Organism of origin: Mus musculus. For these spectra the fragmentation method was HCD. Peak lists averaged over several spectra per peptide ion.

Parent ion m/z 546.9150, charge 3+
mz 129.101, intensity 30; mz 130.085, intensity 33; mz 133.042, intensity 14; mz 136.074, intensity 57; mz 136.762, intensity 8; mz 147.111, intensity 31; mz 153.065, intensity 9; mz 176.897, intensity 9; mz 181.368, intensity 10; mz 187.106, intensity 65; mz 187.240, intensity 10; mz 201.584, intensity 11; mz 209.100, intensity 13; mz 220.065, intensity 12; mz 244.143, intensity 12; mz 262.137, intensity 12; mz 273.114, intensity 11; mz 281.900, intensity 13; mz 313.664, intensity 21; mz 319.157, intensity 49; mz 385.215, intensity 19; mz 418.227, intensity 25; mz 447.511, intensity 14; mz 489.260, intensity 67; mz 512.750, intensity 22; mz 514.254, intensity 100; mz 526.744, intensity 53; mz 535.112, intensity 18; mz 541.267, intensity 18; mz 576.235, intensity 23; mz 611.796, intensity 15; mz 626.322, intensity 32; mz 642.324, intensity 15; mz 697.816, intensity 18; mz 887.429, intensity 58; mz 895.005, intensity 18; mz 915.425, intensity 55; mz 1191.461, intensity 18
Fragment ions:
- y1+ +K, 147.111
- y2+ +D, 262.137
- y3+ +G, 319.157
- y4+ +V, 418.227
- y5+ +A, 489.260
- y6+ +H, 626.322
- y6++, 313.664
- b3+ +RLD, 385.215
- y1-H2O+, 129.101
- y1-NH3+, 130.085
- b5-H3PO4+, 541.267
- b8-H3PO4+, 915.425
- b9-H3PO4++, 526.744
- b11-H3PO4++, 611.796
- b13-H3PO4++, 697.816
- prec-H3PO4+++, 514.254
- internal HA, 209.100
- imm C(cam), 133.042
Sequence: RLDSS[Phospho]TC[Carbamidomethyl]LHAVGDK
ID confidence: weak, 40%
Competing matches: RLDS[Phospho]STC[Carbamidomethyl]LHAVGDK [weak, 40%]; RLDSST[Phospho]C[Carbamidomethyl]LHAVGDK [very weak, 20%]
Too few site-determining ions to place the modification firmly.
Source protein: Glutamine--fructose-6-phosphate aminotransferase [isomerizing] 2 (Gfpt2, Q9Z2Z9)
Protein positions: 241-254